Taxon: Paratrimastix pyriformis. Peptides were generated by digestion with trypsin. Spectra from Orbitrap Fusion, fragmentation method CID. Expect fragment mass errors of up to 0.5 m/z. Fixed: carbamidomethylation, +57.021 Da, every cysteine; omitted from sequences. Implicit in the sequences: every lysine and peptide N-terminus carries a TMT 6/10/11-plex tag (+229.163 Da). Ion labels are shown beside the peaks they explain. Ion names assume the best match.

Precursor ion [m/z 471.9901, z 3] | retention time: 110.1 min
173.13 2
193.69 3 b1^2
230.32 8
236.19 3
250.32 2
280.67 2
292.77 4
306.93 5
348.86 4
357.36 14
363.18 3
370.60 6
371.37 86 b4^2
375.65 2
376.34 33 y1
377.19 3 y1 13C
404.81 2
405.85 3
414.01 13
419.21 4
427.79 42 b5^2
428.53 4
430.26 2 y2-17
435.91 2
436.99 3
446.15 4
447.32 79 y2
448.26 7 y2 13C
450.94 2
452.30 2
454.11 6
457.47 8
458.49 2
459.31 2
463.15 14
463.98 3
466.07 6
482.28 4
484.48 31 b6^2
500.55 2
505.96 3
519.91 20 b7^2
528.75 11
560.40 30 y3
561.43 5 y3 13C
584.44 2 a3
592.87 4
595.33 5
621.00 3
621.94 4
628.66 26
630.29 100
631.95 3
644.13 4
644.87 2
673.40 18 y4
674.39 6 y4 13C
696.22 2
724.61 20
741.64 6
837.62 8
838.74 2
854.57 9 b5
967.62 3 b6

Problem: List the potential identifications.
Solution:
1) RLLELLAK 99%

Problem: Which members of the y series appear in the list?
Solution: y1, y2, y3 and y4.

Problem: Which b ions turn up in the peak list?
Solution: b1, b4, b5, b6 and b7.

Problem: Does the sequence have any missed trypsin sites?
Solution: 1 found, after R1.

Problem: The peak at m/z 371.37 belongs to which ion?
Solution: The ion at m/z 371.37 is b4^2, corresponding to the first 4 residues (RLLE), charge 2+.